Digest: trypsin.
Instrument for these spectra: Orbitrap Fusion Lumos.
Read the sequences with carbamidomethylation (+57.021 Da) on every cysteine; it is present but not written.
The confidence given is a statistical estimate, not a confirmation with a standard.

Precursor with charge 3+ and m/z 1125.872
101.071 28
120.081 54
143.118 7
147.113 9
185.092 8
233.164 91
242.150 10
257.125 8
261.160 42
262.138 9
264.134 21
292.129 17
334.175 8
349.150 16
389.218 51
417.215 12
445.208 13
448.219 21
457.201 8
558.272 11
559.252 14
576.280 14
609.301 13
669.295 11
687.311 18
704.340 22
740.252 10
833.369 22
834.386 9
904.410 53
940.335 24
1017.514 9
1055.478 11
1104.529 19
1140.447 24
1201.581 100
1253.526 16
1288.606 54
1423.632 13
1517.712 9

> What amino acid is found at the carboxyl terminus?
Lysine [K].

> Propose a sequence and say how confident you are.
* FIQYGILTVAEHDDQEDISPSLAEQQWDK, 0.99

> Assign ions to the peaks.
101.071 -> Imm-Q, 120.081 -> Imm-F, 147.113 -> y1, 185.092 -> internal-SP, 233.164 -> a2, 242.150 -> internal-IQ, 257.125 -> internal-QQ, 261.160 -> b2, 262.138 -> y2, 264.134 -> internal-QY-CO, 292.129 -> internal-QY, 334.175 -> internal-YGI, 349.150 -> internal-QYG, 389.218 -> b3, 448.219 -> y3, 457.201 -> internal-AEQQ, 558.272 -> y4-H2O, 559.252 -> y4-NH3, 576.280 -> y4, 609.301 -> b5, 687.311 -> y5-NH3, 704.340 -> y5, 833.369 -> y6, 904.410 -> y7, 1017.514 -> y8, 1104.529 -> y9, 1201.581 -> y10, 1288.606 -> y11

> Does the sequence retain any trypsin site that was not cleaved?
Zero.